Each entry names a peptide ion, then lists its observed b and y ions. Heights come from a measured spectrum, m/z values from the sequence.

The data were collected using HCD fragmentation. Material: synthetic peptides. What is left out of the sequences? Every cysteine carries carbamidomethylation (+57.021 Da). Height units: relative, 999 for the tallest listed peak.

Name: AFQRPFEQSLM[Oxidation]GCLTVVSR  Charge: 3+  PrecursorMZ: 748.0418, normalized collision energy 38
175.119 | 509 "y1"; 219.113 | 140 "b2"; 262.151 | 250 "y2"; 347.171 | 40 "b3"; 361.219 | 240 "y3"; 438.722 | 20 "b7^2"; 460.288 | 260 "y4"; 502.751 | 70 "b8^2"; 503.272 | 250 "b4"; 546.267 | 100 "b9^2";
561.336 | 549 "y5"; 602.809 | 30 "b10^2"; 674.420 | 450 "y6"; 747.394 | 90 "b6"; 834.450 | 250 "y7"; 876.436 | 420 "b7"; 891.472 | 999 "y8"; 948.477 | 40 "y16^2"; 1004.495 | 200 "b8"; 1038.507 | 150 "y9";
1091.527 | 320 "b9"; 1204.611 | 90 "b10"

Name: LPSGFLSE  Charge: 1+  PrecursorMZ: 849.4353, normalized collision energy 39
148.060 | 50 "y1"; 211.144 | 260 "b2"; 235.092 | 210 "y2"; 298.176 | 120 "b3"; 348.177 | 80 "y3"; 355.198 | 290 "b4"; 495.245 | 20 "y4"; 502.266 | 999 "b5"; 615.350 | 200 "b6"; 702.382 | 50 "b7";
736.351 | 310 "y7"

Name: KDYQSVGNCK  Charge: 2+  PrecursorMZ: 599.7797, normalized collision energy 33
147.113 | 239 "y1"; 244.129 | 282 "b2"; 307.143 | 402 "y2"; 407.193 | 174 "b3"; 421.186 | 152 "y3"; 478.208 | 782 "y4"; 526.727 | 33 "b9^2"; 535.251 | 54 "b4"; 577.276 | 413 "y5"; 622.283 | 98 "b5";
664.308 | 923 "y6"; 721.352 | 196 "b6"; 778.373 | 87 "b7"; 792.367 | 271 "y7"; 892.416 | 206 "b8"; 955.430 | 760 "y8"; 1052.447 | 119 "b9"; 1070.457 | 999 "y9"

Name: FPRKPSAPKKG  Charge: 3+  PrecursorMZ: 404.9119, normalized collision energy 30
204.134 | 519 "y2"; 215.145 | 120 "y4^2"; 250.663 | 50 "y5^2"; 265.166 | 40 "b4^2"; 313.692 | 90 "b5^2"; 332.229 | 70 "y3"; 342.706 | 140 "y7^2"; 357.208 | 40 "b6^2"; 392.727 | 120 "b7^2"; 401.230 | 60 "b3";
429.282 | 430 "y4"; 441.253 | 60 "b8^2"; 484.804 | 90 "y9^2"; 500.319 | 100 "y5"; 505.301 | 320 "b9^2"; 529.325 | 330 "b4"; 533.330 | 999 "y10^2"; 569.348 | 30 "b10^2"; 587.351 | 130 "y6"; 684.404 | 40 "y7";
784.446 | 180 "b7"

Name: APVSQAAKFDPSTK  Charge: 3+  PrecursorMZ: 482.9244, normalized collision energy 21
169.097 | 50 "b2"; 268.166 | 20 "b3"; 432.245 | 150 "y4"; 482.759 | 60 "y9^2"; 483.256 | 999 "b5"; 508.264 | 110 "b10^2"; 590.304 | 110 "y11^2"; 639.838 | 300 "y12^2"; 688.364 | 110 "y13^2"

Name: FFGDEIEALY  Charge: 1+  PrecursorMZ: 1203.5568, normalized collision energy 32
182.081 | 90 "y1"; 295.144 | 549 "b2"; 352.166 | 260 "b3"; 467.193 | 999 "b4"; 596.235 | 939 "b5"; 709.319 | 370 "b6"; 838.362 | 240 "b7"; 909.399 | 390 "b8"; 1022.483 | 70 "b9"

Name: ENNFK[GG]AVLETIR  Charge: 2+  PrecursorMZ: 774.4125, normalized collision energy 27
175.119 | 100 "y1"; 244.093 | 90 "b2"; 288.203 | 60 "y2"; 358.136 | 130 "b3"; 389.251 | 200 "y3"; 505.204 | 80 "b4"; 518.293 | 270 "y4"; 522.314 | 40 "y8^2"; 595.848 | 150 "y9^2"; 631.377 | 490 "y5";
652.870 | 210 "y10^2"; 709.891 | 70 "y11^2"; 730.446 | 440 "y6"; 747.342 | 100 "b5"; 801.483 | 999 "y7"; 818.379 | 50 "b6"; 917.448 | 70 "b7"; 1030.532 | 60 "b8"; 1043.621 | 539 "y8"; 1190.689 | 200 "y9"

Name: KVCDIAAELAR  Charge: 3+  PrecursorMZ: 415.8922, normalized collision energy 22
175.119 | 90 "y1"; 180.124 | 20 "y3^2"; 244.645 | 20 "y4^2"; 246.156 | 190 "y2"; 252.118 | 20 "b4^2"; 280.164 | 140 "y5^2"; 308.660 | 60 "b5^2"; 315.682 | 50 "y6^2"; 344.178 | 90 "b6^2"; 359.240 | 509 "y3";
379.697 | 20 "b7^2"; 388.201 | 30 "b3"; 444.218 | 10 "b8^2"; 488.283 | 699 "y4"; 503.228 | 360 "b4"; 559.320 | 999 "y5"; 616.312 | 709 "b5"; 630.357 | 310 "y6"; 687.349 | 500 "b6"; 758.387 | 170 "b7";
887.429 | 80 "b8"